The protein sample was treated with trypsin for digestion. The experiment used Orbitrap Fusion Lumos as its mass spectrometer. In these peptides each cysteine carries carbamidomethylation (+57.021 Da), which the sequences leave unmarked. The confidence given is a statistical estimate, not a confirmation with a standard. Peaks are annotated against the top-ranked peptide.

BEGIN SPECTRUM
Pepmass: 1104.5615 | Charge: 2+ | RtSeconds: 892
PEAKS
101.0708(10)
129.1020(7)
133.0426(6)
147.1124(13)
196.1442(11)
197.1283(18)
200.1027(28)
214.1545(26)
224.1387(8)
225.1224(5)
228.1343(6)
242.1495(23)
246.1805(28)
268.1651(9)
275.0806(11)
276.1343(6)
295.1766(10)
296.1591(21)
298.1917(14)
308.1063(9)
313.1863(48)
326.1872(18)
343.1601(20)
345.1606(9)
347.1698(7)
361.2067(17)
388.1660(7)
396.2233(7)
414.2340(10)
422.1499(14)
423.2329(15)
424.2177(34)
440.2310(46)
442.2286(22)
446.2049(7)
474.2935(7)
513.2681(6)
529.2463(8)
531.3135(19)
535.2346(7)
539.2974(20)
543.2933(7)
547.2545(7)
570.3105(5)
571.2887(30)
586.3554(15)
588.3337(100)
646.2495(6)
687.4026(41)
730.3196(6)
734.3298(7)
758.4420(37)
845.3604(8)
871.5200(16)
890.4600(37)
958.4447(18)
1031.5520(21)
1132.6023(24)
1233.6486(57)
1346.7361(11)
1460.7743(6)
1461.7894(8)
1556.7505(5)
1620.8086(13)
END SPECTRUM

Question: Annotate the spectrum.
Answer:
y1 147.1124
y2 246.1805
y3 361.2067
y4 474.2935
y5 531.3135
y6 588.3337
y7 687.4026
y8 758.4420
y9 871.5200
y10 1031.5520
y11 1132.6023
y12 1233.6486
y13 1346.7361
y14 1460.7743
b2 242.1495
b3 313.1863
y1-H2O 129.1020
b2-H2O 224.1387
b2-NH3 225.1224
b3-H2O 295.1766
b3-NH3 296.1591
b4-H2O 423.2329
b4-NH3 424.2177
b5-NH3 571.2887
b7-NH3 845.3604
b8-NH3 958.4447
a1 101.0708
a2 214.1545
int(AQ) 200.1027
int(NI) 228.1343
int(CN) 275.0806
int(QF) 276.1343
int(FC) 308.1063
int(GGLD) 343.1601
int(CLA) 345.1606
int(AQF) 347.1698
int(CNI) 388.1660
int(FCN) 422.1499
int(TCLA) 446.2049
int(FCNI) 535.2346
imm C(cam) 133.0426
y14+i 1461.7894

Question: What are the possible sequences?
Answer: QLAQFCNITTCLAVGGLDVK
Probability: 0.99

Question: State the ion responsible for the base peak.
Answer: The peak at m/z 588.3337 is y6: the last 6 residues (GGLDVK), charge 1+.

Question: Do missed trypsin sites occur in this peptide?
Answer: Missed cleavages: none.